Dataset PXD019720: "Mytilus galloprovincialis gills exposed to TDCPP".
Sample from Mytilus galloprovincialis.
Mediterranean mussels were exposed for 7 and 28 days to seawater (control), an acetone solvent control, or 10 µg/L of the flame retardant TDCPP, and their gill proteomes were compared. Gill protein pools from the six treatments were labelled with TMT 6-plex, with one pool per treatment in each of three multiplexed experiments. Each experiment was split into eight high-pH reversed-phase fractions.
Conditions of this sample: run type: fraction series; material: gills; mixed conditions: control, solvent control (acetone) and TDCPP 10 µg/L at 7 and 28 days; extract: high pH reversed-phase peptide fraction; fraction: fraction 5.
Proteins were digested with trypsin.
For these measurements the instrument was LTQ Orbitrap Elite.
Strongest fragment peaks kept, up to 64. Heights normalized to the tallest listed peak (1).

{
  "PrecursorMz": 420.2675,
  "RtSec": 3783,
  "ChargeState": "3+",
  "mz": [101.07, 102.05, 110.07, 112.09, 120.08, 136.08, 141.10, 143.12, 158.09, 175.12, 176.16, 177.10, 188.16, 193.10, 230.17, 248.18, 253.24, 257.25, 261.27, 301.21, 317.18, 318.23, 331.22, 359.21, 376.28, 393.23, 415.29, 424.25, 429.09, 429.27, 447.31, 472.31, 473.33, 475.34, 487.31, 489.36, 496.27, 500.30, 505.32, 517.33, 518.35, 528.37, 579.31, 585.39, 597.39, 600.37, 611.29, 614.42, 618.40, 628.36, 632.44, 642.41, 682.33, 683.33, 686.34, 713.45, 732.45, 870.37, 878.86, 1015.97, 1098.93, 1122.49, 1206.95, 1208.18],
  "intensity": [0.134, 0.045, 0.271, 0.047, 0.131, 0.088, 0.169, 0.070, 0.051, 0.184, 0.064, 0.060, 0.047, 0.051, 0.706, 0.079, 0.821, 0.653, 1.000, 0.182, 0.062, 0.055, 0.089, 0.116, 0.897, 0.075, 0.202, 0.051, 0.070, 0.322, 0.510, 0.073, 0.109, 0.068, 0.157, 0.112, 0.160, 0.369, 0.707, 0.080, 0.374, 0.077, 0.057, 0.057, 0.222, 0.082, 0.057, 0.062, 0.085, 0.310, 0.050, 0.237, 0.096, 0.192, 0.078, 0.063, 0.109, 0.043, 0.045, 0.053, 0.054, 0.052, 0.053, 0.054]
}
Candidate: [TMT6plex]-AQAQIAAK[TMT6plex]
Posterior probability: 99%
Close rivals: none
Molecular formula: C50[13C]8H101N13[15N]2O15
Calculated mass: 1257.7811 Da
Error: -0.3 ppm
Intensity explained: 34%
Bonds covered: 7 of 7
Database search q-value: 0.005
Taxon: Mytilus galloprovincialis
Labelled peaks:
- 101.07: imm Q
- 230.17: intact tag
- 301.21: b1
- 376.28: y1
- 429.27: b2
- 447.31: y2
- 472.31: a3
- 500.30: b3
- 518.35: y3
- 600.37: a4
- 628.36: b4